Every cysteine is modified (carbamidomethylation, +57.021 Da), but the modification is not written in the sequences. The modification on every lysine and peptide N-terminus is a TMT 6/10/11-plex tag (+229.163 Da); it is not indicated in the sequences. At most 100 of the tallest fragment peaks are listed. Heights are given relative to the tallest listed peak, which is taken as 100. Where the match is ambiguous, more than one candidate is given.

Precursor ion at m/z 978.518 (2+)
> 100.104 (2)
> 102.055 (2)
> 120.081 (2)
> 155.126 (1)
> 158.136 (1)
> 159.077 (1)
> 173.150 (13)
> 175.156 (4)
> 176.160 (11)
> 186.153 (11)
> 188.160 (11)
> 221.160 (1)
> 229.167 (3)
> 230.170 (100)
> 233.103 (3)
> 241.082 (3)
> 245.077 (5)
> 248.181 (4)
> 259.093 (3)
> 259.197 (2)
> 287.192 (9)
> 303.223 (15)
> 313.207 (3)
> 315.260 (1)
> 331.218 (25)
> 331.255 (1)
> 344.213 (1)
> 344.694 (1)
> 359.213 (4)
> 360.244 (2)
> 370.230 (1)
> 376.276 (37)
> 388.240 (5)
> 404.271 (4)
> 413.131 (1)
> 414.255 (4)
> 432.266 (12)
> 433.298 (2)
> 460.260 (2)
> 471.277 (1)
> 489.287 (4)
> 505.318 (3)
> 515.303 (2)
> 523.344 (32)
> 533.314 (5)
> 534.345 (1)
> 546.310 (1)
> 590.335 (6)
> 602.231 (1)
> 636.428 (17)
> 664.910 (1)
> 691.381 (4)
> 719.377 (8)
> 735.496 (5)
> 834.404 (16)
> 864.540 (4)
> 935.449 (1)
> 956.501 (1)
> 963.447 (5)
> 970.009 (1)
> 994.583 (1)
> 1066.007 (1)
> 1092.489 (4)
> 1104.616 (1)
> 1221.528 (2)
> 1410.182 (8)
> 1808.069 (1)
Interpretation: TTTGEDEEEVLFK
Est. probability: 99%
PTMs: only the fixed ones
Calculated mass: 1955.0141 Da
Order not fixed by the main ion series: none
Ion assignments:
- 230.170: cleaved tag
- 376.276: y1+
- 523.344: y2+
- 331.218: b1+
- 636.428: y3+
- 834.404: b6+
- 303.223: a1+
- 432.266: b2+
- 719.377: b5+
- 590.335: b4+
- 963.447: b7+
- 735.496: y4+
- 533.314: b3+
- 245.077: int ED
- 1092.489: b8+
- 404.271: a2+
- 864.540: y5+
- 691.381: a5+
- 414.255: b2-H2O+
- 259.093: int EE
- 505.318: a3+
- 241.082: int EE-H2O
- 1221.528: b9+
- 120.081: imm. F
- 102.055: imm. E
- 515.303: b3-H2O+
- 159.077: int TG
- 970.009: precursor-NH3++
- 1104.616: y7-H2O+
- 935.449: a7+

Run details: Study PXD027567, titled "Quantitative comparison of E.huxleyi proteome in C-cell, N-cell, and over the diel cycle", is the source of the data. Biological source: Emiliania huxleyi. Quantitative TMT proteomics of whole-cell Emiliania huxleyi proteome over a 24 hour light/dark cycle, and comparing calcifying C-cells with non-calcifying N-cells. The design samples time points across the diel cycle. Digestion of the proteins employed trypsin. The instrument in this experiment was Q Exactive HF; ions were fragmented by HCD.